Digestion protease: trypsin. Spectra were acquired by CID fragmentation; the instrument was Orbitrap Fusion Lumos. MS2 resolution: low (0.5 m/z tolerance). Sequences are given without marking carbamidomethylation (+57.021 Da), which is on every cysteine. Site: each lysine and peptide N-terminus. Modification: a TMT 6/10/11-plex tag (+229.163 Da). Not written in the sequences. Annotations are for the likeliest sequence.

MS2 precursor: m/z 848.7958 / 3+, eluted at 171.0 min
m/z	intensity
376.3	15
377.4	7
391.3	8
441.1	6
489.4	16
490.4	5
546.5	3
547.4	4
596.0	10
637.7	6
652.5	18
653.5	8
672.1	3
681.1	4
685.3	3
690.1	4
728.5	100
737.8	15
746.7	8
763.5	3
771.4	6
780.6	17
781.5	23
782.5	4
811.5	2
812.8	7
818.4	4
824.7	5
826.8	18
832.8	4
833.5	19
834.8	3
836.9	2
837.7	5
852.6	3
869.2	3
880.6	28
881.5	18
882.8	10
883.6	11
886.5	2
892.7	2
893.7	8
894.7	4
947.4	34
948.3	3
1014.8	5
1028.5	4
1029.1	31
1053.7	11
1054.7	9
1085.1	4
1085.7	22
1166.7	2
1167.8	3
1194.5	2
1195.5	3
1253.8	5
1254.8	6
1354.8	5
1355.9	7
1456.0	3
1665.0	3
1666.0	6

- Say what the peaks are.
  376.3 = y1, 652.5 = y3, 780.6 = y4, 893.7 = y5, 1053.7 = y6, 1166.7 = y7, 1253.8 = y8, 1354.8 = y9, 1665.0 = y12, 490.4 = b2, 547.4 = b3, 781.5 = b5, 880.6 = b6, 441.1 = b6 2+, 546.5 = b8 2+, 596.0 = b9 2+, 690.1 = b11 2+, 746.7 = b12 2+, 826.8 = b13 2+, 947.4 = b15 2+, 681.1 = b11-H2O 2+, 852.6 = a6, 489.4 = y2 or b7 2+, 737.8 = b12-H2O 2+ or b12-NH3 2+, 882.8 = y13 2+ or b14 2+, 653.5 = y3 iso1, 782.5 = b5 iso1, 881.5 = b6 iso1, 894.7 = y5 iso1

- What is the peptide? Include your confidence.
  EMGPHVPNVTSLCLQYIK, high, 99%

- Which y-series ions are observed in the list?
  y1, y3, y4, y5, y6, y7, y8, y9 and y12.

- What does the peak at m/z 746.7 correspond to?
  That's b12 2+ at m/z 746.7, in other words the first 12 residues (EMGPHVPNVTSL), charge 2+.

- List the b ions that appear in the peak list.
  b2, b3, b5, b6, b8, b9, b11, b12, b13 and b15.

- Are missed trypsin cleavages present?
  Missed cleavages: none.